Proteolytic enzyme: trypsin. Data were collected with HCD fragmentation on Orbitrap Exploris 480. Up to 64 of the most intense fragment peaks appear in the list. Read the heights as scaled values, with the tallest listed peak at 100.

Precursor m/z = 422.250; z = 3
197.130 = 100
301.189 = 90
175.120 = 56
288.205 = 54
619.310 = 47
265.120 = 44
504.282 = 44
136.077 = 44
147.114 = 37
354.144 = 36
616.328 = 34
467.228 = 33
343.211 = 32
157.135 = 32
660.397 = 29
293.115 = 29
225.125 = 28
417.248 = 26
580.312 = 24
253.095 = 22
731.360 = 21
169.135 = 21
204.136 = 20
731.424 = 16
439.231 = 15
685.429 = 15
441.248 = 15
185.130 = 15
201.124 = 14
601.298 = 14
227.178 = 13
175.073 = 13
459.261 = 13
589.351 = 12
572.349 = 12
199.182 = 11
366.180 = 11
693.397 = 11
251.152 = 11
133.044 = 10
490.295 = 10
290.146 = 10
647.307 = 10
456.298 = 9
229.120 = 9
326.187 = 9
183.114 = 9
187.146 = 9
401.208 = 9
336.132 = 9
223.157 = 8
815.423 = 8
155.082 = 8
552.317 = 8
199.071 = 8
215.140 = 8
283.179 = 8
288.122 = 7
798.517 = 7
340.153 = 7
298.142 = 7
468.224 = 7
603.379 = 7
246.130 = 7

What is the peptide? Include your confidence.
ITDHILIGTPGK (very strong)

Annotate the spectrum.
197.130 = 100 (b2-18)
301.189 = 90 (y3)
175.120 = 56 (?)
288.205 = 54 (?)
619.310 = 47 (?)
265.120 = 44 (?)
504.282 = 44 (?)
136.077 = 44 (?)
147.114 = 37 (y1)
354.144 = 36 (int TDH)
616.328 = 34 (?)
467.228 = 33 (b4)
343.211 = 32 (?)
157.135 = 32 (?)
660.397 = 29 (?)
293.115 = 29 (?)
225.125 = 28 (?)
417.248 = 26 (?)
580.312 = 24 (b5)
253.095 = 22 (?)
731.360 = 21 (?)
169.135 = 21 (?)
204.136 = 20 (y2)
731.424 = 16 (?)
439.231 = 15 (a4)
685.429 = 15 (y7)
441.248 = 15 (y5-18)
185.130 = 15 (?)
201.124 = 14 (?)
601.298 = 14 (?)
227.178 = 13 (?)
175.073 = 13 (?)
459.261 = 13 (y5)
589.351 = 12 (?)
572.349 = 12 (y6)
199.182 = 11 (?)
366.180 = 11 (int DHI)
693.397 = 11 (b6)
251.152 = 11 (?)
133.044 = 10 (?)
490.295 = 10 (?)
290.146 = 10 (?)
647.307 = 10 (?)
456.298 = 9 (?)
229.120 = 9 (?)
326.187 = 9 (?)
183.114 = 9 (?)
187.146 = 9 (a2)
401.208 = 9 (?)
336.132 = 9 (int TDH-18)
223.157 = 8 (?)
815.423 = 8 (?)
155.082 = 8 (?)
552.317 = 8 (a5)
199.071 = 8 (?)
215.140 = 8 (b2)
283.179 = 8 (y3-18)
288.122 = 7 (?)
798.517 = 7 (y8)
340.153 = 7 (?)
298.142 = 7 (?)
468.224 = 7 (?)
603.379 = 7 (?)
246.130 = 7 (?)